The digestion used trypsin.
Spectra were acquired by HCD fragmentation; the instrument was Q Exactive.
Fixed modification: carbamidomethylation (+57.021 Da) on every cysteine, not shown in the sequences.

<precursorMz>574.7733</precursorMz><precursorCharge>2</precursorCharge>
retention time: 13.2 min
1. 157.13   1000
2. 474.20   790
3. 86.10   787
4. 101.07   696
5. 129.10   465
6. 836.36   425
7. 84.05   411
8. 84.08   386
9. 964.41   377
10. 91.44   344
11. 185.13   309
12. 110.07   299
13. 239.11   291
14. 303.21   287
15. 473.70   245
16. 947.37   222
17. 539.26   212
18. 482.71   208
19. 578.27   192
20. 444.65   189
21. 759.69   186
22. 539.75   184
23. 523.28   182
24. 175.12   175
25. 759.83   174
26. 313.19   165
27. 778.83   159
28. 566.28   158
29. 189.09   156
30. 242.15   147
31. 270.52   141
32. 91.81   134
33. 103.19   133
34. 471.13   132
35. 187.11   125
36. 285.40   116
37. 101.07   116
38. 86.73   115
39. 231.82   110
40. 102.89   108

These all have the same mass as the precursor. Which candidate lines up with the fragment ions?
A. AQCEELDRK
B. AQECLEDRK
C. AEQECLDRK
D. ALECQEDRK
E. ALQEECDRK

Candidate E, ALQEECDRK. The b and y ions that match come to 2 for A, 2 for B, 2 for C, 6 for D and 8 for E.

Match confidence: high
Assigned peaks: 157.13 a2 | 474.20 y7-NH3++ | 86.10 immonium L/I | 101.07 immonium Q | 129.10 y1-H2O | 836.36 y6 | 84.05 immonium E-H2O | 84.08 immonium K-NH3 | 964.41 y7 | 185.13 b2 | 303.21 y2 | 473.70 y7-H2O++ | 947.37 y7-NH3 | 539.26 y8++ | 482.71 y7++ | 578.27 y4 | 313.19 b3 | 242.15 internal LQ